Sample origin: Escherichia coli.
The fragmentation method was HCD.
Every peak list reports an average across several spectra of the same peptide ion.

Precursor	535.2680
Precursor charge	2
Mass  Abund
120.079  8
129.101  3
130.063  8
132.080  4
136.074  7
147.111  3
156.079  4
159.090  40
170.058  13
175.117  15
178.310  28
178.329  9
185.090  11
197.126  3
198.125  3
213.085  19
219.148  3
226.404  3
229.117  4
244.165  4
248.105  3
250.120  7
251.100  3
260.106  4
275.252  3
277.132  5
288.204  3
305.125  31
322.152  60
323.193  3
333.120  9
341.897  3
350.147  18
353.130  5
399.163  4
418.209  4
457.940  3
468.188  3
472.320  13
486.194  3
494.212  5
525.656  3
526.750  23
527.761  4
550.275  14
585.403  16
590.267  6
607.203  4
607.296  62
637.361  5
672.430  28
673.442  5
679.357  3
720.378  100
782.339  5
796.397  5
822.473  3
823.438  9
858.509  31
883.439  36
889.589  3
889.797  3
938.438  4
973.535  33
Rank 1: WYIGPMFR
Probability correct: 0.99
Modified residues: none; Molecular formula: C53H72N12O10S; Share of listed intensity explained: 49%; Cleavages seen: 5 of 7; Residues whose order the peaks leave open: P5-F7
Peak annotations:
mz,ion
175.117,y1
550.275,y4
607.296,y5
720.378,y6
883.439,y7
350.147,b2
590.267,y5-NH3
322.152,a2
526.750,p-NH3²⁺
120.079,imm F
136.074,imm Y
159.090,imm W